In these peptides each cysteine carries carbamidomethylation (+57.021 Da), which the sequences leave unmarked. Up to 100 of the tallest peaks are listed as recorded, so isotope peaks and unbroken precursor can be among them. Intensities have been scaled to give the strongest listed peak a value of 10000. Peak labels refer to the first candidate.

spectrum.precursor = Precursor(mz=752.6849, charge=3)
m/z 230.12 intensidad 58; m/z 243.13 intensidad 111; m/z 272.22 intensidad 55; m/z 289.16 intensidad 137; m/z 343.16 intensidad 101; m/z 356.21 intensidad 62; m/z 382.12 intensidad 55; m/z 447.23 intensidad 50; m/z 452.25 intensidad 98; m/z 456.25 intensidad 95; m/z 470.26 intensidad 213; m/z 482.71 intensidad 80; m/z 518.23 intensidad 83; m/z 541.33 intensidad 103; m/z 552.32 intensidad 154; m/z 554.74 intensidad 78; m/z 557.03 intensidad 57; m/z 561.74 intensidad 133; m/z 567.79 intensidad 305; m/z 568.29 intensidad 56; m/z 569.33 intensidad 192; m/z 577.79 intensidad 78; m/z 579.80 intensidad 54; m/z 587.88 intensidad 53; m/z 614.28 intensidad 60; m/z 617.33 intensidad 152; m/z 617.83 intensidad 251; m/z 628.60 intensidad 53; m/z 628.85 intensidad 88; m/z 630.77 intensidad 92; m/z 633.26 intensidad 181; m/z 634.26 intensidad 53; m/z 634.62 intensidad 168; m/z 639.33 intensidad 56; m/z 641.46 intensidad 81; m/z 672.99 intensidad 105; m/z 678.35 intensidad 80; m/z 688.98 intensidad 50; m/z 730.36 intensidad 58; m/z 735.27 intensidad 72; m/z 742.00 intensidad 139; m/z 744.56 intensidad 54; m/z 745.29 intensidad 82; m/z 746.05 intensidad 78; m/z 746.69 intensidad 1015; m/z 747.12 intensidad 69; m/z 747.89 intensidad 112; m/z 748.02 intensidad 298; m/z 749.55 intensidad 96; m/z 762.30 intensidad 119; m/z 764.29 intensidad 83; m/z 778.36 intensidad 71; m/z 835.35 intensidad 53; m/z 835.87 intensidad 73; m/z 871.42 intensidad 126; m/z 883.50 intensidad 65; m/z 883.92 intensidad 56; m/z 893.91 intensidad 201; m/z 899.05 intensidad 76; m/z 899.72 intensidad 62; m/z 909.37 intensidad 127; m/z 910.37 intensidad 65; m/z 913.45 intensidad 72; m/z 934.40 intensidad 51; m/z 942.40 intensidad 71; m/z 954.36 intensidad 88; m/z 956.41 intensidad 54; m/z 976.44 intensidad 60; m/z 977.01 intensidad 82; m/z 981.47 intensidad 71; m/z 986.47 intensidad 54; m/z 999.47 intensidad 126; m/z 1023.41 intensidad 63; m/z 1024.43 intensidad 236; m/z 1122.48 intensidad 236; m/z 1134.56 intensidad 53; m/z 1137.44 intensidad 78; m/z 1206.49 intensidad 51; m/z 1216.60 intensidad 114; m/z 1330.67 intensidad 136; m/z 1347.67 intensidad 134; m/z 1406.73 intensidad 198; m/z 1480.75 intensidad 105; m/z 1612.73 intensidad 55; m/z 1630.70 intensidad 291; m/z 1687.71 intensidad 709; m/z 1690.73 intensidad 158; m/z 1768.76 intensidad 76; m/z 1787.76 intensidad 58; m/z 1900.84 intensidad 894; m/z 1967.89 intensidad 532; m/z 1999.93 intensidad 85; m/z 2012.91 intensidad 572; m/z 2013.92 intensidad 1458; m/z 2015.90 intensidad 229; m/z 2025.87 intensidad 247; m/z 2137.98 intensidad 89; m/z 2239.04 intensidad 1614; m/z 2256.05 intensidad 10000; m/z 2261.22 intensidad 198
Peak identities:
243.13: b2
289.16: y2
356.21: b3
452.25: b4-H2O
470.26: b4
518.23: y4
541.33: a5
561.74: y9++
567.79: b10++
568.29: b10++ 13C
569.33: b5
617.33: b11++
633.26: y5
634.26: y5 13C
746.69: parent-H2O+++
747.89: b13++
762.30: y6
835.35: y14-H2O++
835.87: y14-NH3++
893.91: y15++
909.37: y7
910.37: y7 13C
942.40: y16-NH3++
1023.41: y8
1122.48: y9
1134.56: b10
1216.60: b11-NH3
1330.67: b12-NH3
1347.67: b12
1630.70: y13
1687.71: y14
1768.76: y15-H2O
1900.84: y16
1967.89: b17
2013.92: y17
2256.05: parent
Rank 1: EIINVGHSFHVNFEDNDNR - high, 99%
Chemical formula: C97H142N30O33 | Precursor mass error: -1.2 ppm | Bond coverage: 12 of 18 | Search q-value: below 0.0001 | Observed mass: 2255.033 Da | Residues whose order the peaks leave open: E1-I2, H7-H10, N16-D17, N18-R19

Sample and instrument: Taxonomy: Homo sapiens. Cleaved with trypsin. Instrument used: maXis.